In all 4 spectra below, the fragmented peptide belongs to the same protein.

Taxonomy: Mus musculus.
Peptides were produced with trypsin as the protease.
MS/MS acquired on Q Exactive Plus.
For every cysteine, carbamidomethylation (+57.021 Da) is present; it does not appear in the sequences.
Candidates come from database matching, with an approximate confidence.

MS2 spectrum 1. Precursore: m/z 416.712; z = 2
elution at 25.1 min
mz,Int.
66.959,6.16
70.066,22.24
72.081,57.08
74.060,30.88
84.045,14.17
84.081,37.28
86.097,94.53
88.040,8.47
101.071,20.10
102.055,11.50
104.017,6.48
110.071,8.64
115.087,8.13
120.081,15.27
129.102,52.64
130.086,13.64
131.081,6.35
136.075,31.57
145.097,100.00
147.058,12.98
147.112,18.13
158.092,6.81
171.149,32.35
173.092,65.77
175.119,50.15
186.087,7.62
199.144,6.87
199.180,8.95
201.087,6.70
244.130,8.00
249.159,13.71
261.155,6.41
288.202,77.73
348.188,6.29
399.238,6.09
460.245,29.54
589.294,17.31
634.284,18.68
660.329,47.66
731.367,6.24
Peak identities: 175.119 is y1; 288.202 is y2; 589.294 is y5; 660.329 is y6; 731.367 is y7; 173.092 is b2; 244.130 is b3; 158.092 is y1-NH3; 74.060 is a1; 145.097 is a2; 201.087 is int AE; 84.045 is immonium E-H2O; 86.097 is immonium L/I; 88.040 is immonium D; 102.055 is immonium E
Possible sequences:
#1 TAAEGDIR: near certain

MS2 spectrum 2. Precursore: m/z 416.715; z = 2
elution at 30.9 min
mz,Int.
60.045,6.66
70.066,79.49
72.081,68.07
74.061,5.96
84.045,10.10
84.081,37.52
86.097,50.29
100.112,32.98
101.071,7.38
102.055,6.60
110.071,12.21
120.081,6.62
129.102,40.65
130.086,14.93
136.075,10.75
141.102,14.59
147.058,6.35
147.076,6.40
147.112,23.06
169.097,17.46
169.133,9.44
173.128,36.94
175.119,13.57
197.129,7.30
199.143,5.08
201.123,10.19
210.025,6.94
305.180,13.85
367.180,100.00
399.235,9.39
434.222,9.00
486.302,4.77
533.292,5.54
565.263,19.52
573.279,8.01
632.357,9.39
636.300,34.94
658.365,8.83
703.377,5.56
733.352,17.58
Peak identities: 147.112 is y1; 305.180 is y3; 434.222 is y4; 565.263 is y5; 636.300 is y6; 733.352 is y7; 367.180 is y7++; 197.129 is b2; 129.102 is y1-H2O; 130.086 is y1-NH3; 201.123 is y2-NH3; 169.133 is a2; 141.102 is int PA-CO; 169.097 is int PA; 60.045 is immonium S; 70.066 is immonium P; 72.081 is immonium V; 84.045 is immonium E-H2O; 84.081 is immonium K-NH3; 102.055 is immonium E
Possible sequences:
#1 VPAMESAK: near certain

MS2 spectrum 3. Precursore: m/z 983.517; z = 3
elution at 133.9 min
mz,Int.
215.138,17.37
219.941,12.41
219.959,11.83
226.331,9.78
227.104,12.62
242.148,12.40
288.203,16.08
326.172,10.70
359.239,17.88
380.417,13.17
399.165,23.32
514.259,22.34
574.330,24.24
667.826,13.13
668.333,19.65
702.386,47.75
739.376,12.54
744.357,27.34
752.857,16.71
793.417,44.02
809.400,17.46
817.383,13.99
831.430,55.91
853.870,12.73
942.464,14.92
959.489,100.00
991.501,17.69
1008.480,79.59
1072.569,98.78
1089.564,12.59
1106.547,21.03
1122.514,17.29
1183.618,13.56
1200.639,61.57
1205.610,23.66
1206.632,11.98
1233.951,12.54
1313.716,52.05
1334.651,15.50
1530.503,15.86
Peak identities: 288.203 is y2; 359.239 is y3; 574.330 is y5; 702.386 is y6; 831.430 is y7; 959.489 is y8; 1072.569 is y9; 1200.639 is y10; 1313.716 is y11; 793.417 is b7; 1106.547 is b10; 1205.610 is b11; 1334.651 is b12; 667.826 is b12++; 942.464 is y8-NH3; 1183.618 is y10-NH3; 326.172 is b3-H2O; 752.857 is b14-H2O++; 809.400 is b15-H2O++; 215.138 is int TI; 242.148 is int LQ; 668.333 is b12++ M+1
Possible sequences:
#1 ETIIAHQPTDVESTLLQLQEQNTAIR: near certain

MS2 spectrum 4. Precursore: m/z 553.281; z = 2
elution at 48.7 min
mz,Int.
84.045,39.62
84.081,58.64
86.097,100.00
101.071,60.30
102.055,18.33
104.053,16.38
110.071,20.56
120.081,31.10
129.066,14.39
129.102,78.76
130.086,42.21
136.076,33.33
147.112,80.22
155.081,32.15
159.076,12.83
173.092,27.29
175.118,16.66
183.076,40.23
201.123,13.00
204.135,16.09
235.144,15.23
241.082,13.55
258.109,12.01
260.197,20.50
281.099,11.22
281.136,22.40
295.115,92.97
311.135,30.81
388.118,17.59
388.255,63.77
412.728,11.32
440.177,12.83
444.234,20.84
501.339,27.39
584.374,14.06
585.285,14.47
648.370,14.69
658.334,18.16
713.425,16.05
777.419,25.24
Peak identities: 147.112 is y1; 260.197 is y2; 388.255 is y4; 501.339 is y5; 648.370 is y6; 777.419 is y7; 129.102 is y1-H2O; 130.086 is y1-NH3; 584.374 is y6-CH4SO; 444.234 is y8-H2O++; 183.076 is b2-H2O; 311.135 is b3-H2O; 440.177 is b4-H2O; 102.055 is a1; 173.092 is a2; 129.066 is int GA; 258.109 is int QE; 84.045 is immonium E-H2O; 84.081 is immonium K-NH3; 86.097 is immonium L/I; 101.071 is immonium Q; 104.053 is immonium M
Possible sequences:
#1 EAQEM[+15.9949]IGALK: near certain

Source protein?
Cytospin-A (Specc1l, Q2KN98).

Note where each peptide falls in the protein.
TAAEGDIR (158-165), ETIIAHQPTDVESTLLQLQEQNTAIR (230-255), EAQEMIGALK (530-539), VPAMESAK (933-940).

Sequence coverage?
5% coverage, from 52 of 1118 residues.